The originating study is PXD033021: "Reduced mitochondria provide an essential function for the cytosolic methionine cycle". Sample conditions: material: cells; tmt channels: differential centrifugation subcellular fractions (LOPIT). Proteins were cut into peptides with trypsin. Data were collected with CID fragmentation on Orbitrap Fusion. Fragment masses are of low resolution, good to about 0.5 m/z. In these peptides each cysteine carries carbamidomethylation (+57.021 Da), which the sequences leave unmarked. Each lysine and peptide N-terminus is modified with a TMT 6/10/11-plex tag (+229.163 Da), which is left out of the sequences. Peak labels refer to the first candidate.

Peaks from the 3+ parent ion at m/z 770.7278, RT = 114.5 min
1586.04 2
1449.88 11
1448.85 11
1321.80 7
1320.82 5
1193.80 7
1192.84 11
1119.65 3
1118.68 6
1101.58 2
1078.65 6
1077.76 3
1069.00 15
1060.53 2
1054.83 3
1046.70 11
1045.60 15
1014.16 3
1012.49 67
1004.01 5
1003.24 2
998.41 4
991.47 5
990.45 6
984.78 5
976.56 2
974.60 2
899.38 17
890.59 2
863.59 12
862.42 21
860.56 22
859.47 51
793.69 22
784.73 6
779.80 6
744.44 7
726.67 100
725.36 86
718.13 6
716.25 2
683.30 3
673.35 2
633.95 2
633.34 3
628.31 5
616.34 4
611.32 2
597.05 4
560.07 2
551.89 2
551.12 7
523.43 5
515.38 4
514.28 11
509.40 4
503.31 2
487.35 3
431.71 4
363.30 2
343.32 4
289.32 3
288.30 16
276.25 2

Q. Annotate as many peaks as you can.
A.
- y2, 288.30
- y4, 514.28
- y5, 628.31
- y6, 725.36
- y6++, 363.30
- y7, 862.42
- y7++, 431.71
- y8, 990.45
- y9, 1118.68
- y10++, 633.34
- y11++, 726.67
- b1, 343.32
- b2, 503.31
- b3, 616.34
- b4, 673.35
- b5, 744.44
- b6, 859.47
- b7, 1045.60
- b10, 1448.85
- b11++, 793.69
- b13++, 899.38
- b15++, 1012.49
- b16++, 1069.00
- y5-NH3, 611.32
- y9-NH3, 1101.58
- y4 M+1, 515.38
- b6 M+1, 860.56
- y7 M+1, 863.59
- b7 M+1, 1046.70
- y9 M+1, 1119.65
- b10 M+1, 1449.88

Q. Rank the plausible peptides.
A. ICLGADWFQQHPNPEIR
Reliability: secure

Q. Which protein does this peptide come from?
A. Glucosamine-6-phosphate deaminase (PAPYR_5649, A0ABQ8UHG3), residues 776 to 792.

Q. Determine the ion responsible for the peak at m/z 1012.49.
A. The peak at m/z 1012.49 is b15++: the first 15 residues (ICLGADWFQQHPNPE), charge 2+.

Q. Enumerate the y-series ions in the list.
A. y2, y4, y5, y6, y7, y8, y9, y10 and y11.

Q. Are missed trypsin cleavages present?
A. Zero.